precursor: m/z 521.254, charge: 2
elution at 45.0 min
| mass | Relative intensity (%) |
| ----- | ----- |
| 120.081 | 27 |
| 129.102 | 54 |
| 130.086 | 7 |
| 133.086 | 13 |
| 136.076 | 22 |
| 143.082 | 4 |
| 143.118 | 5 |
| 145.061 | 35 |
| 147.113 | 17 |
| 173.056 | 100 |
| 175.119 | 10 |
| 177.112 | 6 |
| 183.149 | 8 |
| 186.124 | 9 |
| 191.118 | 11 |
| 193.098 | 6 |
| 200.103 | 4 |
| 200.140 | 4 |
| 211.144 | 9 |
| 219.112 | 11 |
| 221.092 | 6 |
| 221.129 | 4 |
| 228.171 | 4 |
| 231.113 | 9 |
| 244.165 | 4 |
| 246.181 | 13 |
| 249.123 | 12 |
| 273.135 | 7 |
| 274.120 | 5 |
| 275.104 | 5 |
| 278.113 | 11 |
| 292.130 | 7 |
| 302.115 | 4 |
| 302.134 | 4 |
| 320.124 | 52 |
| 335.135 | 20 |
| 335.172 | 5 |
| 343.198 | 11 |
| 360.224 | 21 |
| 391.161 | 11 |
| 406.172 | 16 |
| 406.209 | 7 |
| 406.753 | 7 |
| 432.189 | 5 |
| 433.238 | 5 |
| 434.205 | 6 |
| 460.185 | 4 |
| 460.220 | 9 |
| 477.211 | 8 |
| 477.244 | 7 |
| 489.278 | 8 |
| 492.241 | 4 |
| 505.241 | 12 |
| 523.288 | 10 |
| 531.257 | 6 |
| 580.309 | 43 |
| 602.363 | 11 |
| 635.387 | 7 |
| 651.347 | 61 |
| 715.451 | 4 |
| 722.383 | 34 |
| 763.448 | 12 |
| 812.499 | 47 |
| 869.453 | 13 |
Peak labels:
imm(F) 120.081
y1-H2O 129.102
y1-NH3 130.086
imm(Y) 136.076
internal AA 143.082
a1 145.061
y1 147.113
b1 173.056
internal FA-CO 191.118
internal GY-CO 193.098
internal AAG 200.103
internal FA 219.112
internal GY 221.092
y2-H2O 228.171
y2 246.181
internal YN 278.113
a2 292.130
b2-H2O 302.115
b2 320.124
internal GYN 335.135
y3-NH3 343.198
y3 360.224
b3 391.161
internal AGYN 406.172
internal GYNV 434.205
y4 523.288
y5 580.309
y6 651.347
y7 722.383
y8 869.453
Proposed peptides:
  [Carbamyl]-EFAAGYNVK | 99%
Modifications: carbamylation on the N-terminus; Calculated mass: 1040.4927 Da; Bond coverage: 8 of 8; Source protein: Phospholipid hydroperoxide glutathione peroxidase GPX4 (GPX4, P36969); Position in protein: 118-126; Order not shown by the fragments: none

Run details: Derived from Homo sapiens. The sample: clinical group: histologically normal; time: adult; material: monocytes; extract: basic reversed-phase peptide fractionation; method: basic reversed-phase fractionation, LTQ Orbitrap Elite; fraction: 22. Digested with trypsin. Precursors were fragmented using HCD.